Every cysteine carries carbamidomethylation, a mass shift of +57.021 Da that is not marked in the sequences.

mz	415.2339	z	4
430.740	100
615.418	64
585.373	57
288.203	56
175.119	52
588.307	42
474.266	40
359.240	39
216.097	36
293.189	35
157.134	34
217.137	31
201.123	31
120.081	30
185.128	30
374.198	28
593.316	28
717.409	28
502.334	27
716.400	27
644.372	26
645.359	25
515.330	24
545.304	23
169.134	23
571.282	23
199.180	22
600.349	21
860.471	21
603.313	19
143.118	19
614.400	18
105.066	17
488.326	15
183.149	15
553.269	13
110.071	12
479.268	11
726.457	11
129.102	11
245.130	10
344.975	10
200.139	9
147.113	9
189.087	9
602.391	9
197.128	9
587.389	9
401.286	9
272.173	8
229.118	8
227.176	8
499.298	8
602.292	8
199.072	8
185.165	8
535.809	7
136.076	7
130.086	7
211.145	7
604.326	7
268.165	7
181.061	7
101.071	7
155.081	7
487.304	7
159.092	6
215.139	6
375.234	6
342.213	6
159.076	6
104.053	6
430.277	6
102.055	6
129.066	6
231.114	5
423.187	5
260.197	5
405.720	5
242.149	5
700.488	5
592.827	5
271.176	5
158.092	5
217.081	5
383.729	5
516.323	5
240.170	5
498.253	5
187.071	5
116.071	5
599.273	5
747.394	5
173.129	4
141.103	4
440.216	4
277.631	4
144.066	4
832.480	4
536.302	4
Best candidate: ALRDHPGLPLNDAIR
Certainty: 0.99
Modifications: none; Calculated mass: 1656.9060 Da; Precursor error: +0.3 ppm; Intensity explained: 36%; Bonds covered: 10 of 14; Neutral mass: 1656.906 Da; Order not fixed by the main ion series: A1-L2, R3-H5, P6-G7
Matched peaks: y1 (175.119), y2 (288.203), y3 (359.240), y4 (474.266), y5 (588.307), b2 (185.128), b5 (593.316), b7 (747.394), b7++ (374.198), b8 (860.471), b8++ (430.740), b9++ (479.268), b10++ (535.809), b11++ (592.827), y1-NH3 (158.092), y2-NH3 (271.176), y3-NH3 (342.213), y5-NH3 (571.282), a2 (157.134), a8 (832.480), internal PGL (268.165), internal PLND (440.216), imm(H) (110.071)

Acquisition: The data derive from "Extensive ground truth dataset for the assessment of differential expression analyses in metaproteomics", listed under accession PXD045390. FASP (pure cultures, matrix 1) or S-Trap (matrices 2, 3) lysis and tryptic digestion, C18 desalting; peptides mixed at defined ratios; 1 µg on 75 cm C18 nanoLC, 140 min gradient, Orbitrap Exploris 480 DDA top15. Protease used: trypsin. Which instrument and fragmentation? Orbitrap Exploris 480 and HCD.